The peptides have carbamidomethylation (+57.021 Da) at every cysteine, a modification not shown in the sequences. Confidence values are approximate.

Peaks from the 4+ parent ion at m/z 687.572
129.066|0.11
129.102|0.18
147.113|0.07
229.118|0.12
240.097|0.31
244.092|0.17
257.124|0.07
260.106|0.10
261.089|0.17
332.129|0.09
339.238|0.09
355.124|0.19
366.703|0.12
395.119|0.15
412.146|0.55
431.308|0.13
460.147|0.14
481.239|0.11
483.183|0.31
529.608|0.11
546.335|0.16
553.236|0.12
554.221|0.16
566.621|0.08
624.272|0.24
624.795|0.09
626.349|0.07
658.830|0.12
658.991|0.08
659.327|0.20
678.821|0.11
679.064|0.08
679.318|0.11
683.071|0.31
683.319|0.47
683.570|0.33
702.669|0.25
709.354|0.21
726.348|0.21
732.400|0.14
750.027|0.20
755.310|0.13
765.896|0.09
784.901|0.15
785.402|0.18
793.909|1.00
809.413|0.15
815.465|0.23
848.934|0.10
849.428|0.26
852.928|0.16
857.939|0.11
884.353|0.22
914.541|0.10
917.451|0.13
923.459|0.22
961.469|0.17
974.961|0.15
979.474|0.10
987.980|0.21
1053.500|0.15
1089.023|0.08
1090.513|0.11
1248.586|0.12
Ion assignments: {"y1 +K": 147.113, "y3 +RK": 431.308, "y4 +D": 546.335, "y6 +AD": 732.400, "y6++": 366.703, "y9 +GGD": 961.469, "y9++": 481.239, "y10 +E": 1090.513, "y12 +SA": 1248.586, "y12++": 624.795, "y15++ +PLK": 793.909, "y15+++": 529.608, "y16++ +Q": 857.939, "y17++ +M": 923.459, "y18++ +E": 987.980, "y18+++": 658.991, "y19++ +M": 1053.500, "y19+++": 702.669, "y20++ +A": 1089.023, "y20+++": 726.348, "y21+++ +A": 750.027, "b2 +QQ": 257.124, "y1-H2O": 129.102, "y15-H2O++": 784.901, "y15-NH3++": 785.402, "y16-H2O++": 848.934, "y16-NH3++": 849.428, "y18-NH3++": 979.474, "b2-NH3": 240.097, "b3-NH3": 355.124, "b4-NH3": 412.146, "b5-NH3": 483.183, "b6-H2O": 553.236, "b6-NH3": 554.221, "b7-H2O": 624.272, "b8-H2O": 755.310, "b9-H2O": 884.353, "prec-H2O++++": 683.071, "prec-NH3++++": 683.319, "int. GA": 129.066, "int. QD": 244.092, "int. MQ": 260.106, "int. ME": 261.089, "int. AME": 332.129, "int. PLK": 339.238, "int. PLKSAE": 626.349, "prec-NH3++++ isotope": 683.570}
Plausible peptides:
#1 QQDGAAAMEMQPLKSAEGGDADDRKK 0.99
Elemental formula: C110H183N35O43S2; From protein: Plasma membrane calcium-transporting ATPase 2 (ATP2B2, Q01814); Residues: 350-375; Taxon: Homo sapiens

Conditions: Sample organism: Homo sapiens. Cleaved with trypsin. Fragmentation used: HCD.